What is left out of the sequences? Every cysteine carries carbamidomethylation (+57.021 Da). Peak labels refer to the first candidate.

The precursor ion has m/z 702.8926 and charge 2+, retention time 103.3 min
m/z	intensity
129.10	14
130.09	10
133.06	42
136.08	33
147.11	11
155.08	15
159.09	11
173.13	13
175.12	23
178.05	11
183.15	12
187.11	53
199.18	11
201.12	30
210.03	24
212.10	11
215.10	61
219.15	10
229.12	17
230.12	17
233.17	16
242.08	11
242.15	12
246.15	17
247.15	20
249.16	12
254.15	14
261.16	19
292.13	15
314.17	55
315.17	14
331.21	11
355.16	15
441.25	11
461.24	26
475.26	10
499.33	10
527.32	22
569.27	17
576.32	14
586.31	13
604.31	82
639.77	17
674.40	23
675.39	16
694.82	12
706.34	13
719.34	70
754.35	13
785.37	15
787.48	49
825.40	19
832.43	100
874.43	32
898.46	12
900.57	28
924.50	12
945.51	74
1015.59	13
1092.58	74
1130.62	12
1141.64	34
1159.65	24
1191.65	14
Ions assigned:
133.06 y1
229.12 y2-NH3
246.15 y2
315.17 b3
499.33 a5
527.32 b5
674.40 b6
787.48 b7
900.57 b8
1015.59 b9
1141.64 b11-H2O
1159.65 b11
Assignment: KADIVFLLDGSIN 99%
Modified residues: none
Chemical formula: C64H105N15O20
Monoisotopic mass: 1403.7660 Da
Share of listed intensity explained: 19%
Termini: one end was not made by the enzyme
Order taken from the database: K1-D3, I4-V5, G10-S11

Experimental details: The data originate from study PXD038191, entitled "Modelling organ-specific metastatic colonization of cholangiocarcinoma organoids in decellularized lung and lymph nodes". Origin (species): Homo sapiens. The protease here was trypsin. Recorded with HCD fragmentation (instrument: Orbitrap Fusion Lumos).